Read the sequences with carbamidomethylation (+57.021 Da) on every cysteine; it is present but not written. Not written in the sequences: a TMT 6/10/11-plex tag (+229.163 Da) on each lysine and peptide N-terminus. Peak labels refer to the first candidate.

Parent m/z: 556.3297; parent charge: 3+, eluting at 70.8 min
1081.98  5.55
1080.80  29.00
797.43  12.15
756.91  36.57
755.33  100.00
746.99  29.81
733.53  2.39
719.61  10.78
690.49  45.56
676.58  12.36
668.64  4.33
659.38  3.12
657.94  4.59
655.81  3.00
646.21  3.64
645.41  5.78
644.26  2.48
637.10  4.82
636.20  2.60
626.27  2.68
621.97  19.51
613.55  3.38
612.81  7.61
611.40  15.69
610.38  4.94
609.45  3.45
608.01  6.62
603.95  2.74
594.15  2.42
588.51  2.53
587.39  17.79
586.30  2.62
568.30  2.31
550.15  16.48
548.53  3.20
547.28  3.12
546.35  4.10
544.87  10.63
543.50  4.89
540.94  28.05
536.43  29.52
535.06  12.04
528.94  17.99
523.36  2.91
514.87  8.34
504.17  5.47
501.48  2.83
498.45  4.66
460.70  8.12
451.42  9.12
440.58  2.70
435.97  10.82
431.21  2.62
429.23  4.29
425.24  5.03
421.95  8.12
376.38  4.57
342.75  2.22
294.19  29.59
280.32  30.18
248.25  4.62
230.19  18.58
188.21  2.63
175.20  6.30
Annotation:
mz,ion
175.20,y1
425.24,y3
611.40,y4
797.43,y5
1080.80,y7
540.94,y7++
587.39,b1
294.19,b1++
435.97,b3++
528.94,b4++
621.97,b5++
690.49,b6++
460.70,b6+++
746.99,b7++
588.51,b1 13C
1081.98,y7 13C
Best hit: KPWWWHLR - confident
Modified residues: only the fixed ones
Error: +0.7 ppm
Cleavages seen: 6 of 7
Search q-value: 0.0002
From protein: Cystathionine beta-synthase (CBS, P35520)
Position in protein: 406-413
Protein's organism: Homo sapiens
Measured neutral mass: 1665.967 Da
Residues the ladder does not order: P2-W3

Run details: Sample source (organism): Homo sapiens. Cell lysates digested, acetyl-lysine peptides enriched with an antibody, TMT-10plex labelled with a pooled bridge channel, analysed by LC-MS/MS on an Orbitrap Fusion. Experimental condition: material: cells; health: high grade serous ovarian cancer; extract: acetyl-lysine peptide enrichment (acetylome); multiplexed conditions: cell line pairs (platinum-sensitive and resistant), carboplatin 8 h, 24 h or vehicle, plus bridge channel. Protein cleavage by trypsin. Instrument used: Orbitrap Fusion. Fragmentation used: CID. MS2 resolution: low (0.5 m/z tolerance).